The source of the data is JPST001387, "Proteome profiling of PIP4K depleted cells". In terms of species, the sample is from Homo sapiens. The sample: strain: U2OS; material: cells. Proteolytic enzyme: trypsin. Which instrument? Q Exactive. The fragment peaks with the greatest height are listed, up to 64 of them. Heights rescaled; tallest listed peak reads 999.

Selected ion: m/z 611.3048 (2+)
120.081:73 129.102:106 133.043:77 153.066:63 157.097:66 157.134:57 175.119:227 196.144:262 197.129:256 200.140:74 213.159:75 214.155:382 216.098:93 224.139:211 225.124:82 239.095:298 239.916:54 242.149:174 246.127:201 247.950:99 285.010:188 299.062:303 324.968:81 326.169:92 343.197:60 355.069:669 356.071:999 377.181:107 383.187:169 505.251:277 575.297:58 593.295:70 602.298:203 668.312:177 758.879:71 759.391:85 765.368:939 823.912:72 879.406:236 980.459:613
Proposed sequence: QLTNPYGSWR (confident)
Mods: none
Elemental formula: C55H80N16O16
Monoisotopic mass: 1220.5938 Da
Explained intensity: 47%
Cleavages seen: 6 of 9
Protein match: Large ribosomal subunit protein mL45 (MRPL45, Q9BRJ2)
Location: 251-260
Taxon: Homo sapiens
Measured neutral mass: 1220.595 Da
Order taken from the database: Q1-L2, G7-W9
What each peak is: y6 (765.368), y8 (980.459), a2 (214.155), y4 (505.251), y7 (879.406), y1 (175.119), b2-H2O (224.139), precursor-H2O²⁺ (602.298), y5 (668.312), b2 (242.149), y6²⁺ (383.187), int TN (216.098), b3-NH3 (326.169), b2-NH3 (225.124), b3 (343.197)